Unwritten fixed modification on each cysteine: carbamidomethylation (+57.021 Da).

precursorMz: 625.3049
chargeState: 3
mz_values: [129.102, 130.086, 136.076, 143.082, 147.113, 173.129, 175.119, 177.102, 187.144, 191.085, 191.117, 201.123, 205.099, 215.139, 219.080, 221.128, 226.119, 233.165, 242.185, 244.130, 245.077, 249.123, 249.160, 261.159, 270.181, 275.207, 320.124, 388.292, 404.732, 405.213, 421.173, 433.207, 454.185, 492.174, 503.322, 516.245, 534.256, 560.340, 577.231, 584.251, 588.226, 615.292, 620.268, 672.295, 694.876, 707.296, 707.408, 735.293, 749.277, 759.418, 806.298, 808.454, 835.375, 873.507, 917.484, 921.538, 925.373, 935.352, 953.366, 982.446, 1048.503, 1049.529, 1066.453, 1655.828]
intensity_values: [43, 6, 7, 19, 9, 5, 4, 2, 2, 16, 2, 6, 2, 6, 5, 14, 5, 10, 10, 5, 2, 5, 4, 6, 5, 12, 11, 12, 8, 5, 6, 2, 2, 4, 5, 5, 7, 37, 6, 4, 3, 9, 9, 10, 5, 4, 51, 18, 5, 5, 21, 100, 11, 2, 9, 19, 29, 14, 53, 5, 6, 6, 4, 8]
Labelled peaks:
147.113,y1
275.207,y2
388.292,y3
503.322,y4
560.340,y5
707.408,y6
808.454,y7
404.732,y7^2
921.538,y8
1655.828,y15
219.080,b2
577.231,b5
749.277,b7
806.298,b8
953.366,b9
1066.453,b10
584.251,b11^2
129.102,y1-H2O
130.086,y1-NH3
935.352,b9-H2O
735.293,b14-NH3^2
191.085,a2
925.373,a9
177.102,internal-GF-CO
187.144,internal-IT-CO
205.099,internal-GF
215.139,internal-IT
221.128,internal-TF-CO
233.165,internal-FI-CO
242.185,internal-LK
244.130,internal-DK
249.123,internal-TF
261.159,internal-FI
320.124,internal-DGF
421.173,internal-TFGD
433.207,internal-DGFI
Peptide matches:
  SMDKDGDGFITFGDLKK - 99%
PTMs: none
Formula: C82H128N20O28S
Matched intensity: 77%
Bond coverage: 12 of 16
Taxon: Nematostella vectensis

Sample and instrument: Origin (species): Nematostella vectensis. Proteins were digested with trypsin. Source instrument: Q Exactive. These are deconvoluted peaks, so an ion of higher charge, the precursor included, can appear at its 1+ m/z.